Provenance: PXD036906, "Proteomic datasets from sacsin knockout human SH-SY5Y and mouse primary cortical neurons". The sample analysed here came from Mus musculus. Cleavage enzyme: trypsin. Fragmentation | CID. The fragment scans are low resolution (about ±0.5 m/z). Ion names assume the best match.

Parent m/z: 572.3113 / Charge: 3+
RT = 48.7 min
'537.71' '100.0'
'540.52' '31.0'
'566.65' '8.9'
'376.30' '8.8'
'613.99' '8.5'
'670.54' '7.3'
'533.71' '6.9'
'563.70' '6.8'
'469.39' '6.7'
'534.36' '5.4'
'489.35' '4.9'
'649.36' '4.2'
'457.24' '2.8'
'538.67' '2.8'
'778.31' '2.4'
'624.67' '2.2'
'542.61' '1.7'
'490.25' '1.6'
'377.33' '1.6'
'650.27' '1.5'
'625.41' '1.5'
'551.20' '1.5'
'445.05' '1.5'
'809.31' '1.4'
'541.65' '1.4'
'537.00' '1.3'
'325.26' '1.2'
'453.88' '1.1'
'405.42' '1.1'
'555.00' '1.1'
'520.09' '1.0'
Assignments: y1 +K[TMT6plex] 376.30, y3 +C[Carbamidomethyl]L 649.36, y4 +E 778.31, b6^2+ 469.39, b7^2+ +E 533.71, b8^2+ +C[Carbamidomethyl] 613.99, b9^2+ +L 670.54, p-H2O^3+ 566.65, y1 M+1 377.33, y3 M+1 650.27
Shortlist:
* [TMT6plex]-HLEEAQEC[Carbamidomethyl]LK[TMT6plex] (99%)
Mass error: -0.3 ppm
Matched intensity: 25%
Source protein: Centromere/kinetochore protein zw10 homolog (Zw10, O54692)
Position in protein: 137-146